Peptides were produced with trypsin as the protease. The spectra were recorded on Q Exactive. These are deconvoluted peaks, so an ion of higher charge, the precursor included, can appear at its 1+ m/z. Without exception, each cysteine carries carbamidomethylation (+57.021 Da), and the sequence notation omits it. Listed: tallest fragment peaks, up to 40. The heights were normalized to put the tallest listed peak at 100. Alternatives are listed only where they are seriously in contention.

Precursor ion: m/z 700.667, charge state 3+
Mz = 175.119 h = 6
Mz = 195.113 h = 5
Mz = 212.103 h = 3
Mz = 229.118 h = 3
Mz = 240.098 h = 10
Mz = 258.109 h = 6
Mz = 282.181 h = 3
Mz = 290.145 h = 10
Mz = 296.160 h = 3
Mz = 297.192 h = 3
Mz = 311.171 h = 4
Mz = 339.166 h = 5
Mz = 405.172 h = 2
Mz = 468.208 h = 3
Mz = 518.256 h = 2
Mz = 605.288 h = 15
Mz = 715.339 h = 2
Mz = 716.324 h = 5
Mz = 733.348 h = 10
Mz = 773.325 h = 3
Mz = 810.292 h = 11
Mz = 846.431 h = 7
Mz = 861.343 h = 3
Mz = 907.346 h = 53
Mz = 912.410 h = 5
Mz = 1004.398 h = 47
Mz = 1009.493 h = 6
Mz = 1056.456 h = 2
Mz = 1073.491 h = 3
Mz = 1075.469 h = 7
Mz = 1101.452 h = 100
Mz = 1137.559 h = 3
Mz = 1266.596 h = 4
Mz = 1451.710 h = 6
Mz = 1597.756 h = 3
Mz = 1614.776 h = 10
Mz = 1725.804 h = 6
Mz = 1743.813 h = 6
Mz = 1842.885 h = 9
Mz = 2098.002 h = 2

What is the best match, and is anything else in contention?
1) EQVEYGKEQYLQSIDDR	99%

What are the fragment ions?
{"y1": 175.119, "y2": 290.145, "y3": 405.172, "y4": 518.256, "y5": 605.288, "y6": 733.348, "y7": 846.431, "y8": 1009.493, "y9": 1137.559, "y10": 1266.596, "y12": 1451.710, "y13": 1614.776, "y14": 1743.813, "y15": 1842.885, "b2": 258.109, "y6-H2O": 715.339, "y6-NH3": 716.324, "y13-NH3": 1597.756, "y14-H2O": 1725.804, "b2-H2O": 240.098, "b3-H2O": 339.166, "b4-H2O": 468.208, "b9-H2O": 1073.491}